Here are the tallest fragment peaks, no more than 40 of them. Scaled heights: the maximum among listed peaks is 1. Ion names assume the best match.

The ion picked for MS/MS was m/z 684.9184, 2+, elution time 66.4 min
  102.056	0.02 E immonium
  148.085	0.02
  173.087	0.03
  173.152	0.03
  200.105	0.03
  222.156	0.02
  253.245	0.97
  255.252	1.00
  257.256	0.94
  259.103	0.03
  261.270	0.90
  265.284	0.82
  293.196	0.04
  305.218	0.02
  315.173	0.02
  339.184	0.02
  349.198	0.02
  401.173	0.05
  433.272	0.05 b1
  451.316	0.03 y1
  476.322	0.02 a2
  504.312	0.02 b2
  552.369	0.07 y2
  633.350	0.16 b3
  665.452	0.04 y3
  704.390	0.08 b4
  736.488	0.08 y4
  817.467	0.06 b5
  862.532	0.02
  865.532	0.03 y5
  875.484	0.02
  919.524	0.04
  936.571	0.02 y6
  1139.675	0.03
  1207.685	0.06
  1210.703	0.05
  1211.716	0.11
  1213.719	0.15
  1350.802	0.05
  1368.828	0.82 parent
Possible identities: {"(+304.21)-QAEALTK(+304.21)": 0.90}
Chemical formula: C48[13C]14H107N11[15N]4O18 | Mass error: -3.4 ppm | Share of listed intensity explained: 22% | Bonds covered: 6 of 6 | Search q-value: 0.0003 | Order not fixed by the main ion series: none

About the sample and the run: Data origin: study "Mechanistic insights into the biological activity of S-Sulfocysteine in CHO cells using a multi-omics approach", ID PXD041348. The biological source of the sample is Cricetulus griseus. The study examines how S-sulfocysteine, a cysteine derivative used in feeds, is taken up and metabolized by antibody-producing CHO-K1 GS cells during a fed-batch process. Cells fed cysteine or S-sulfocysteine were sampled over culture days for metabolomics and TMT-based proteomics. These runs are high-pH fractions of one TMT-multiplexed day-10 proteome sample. enzyme=trypsin. The instrument used was timsTOF Pro.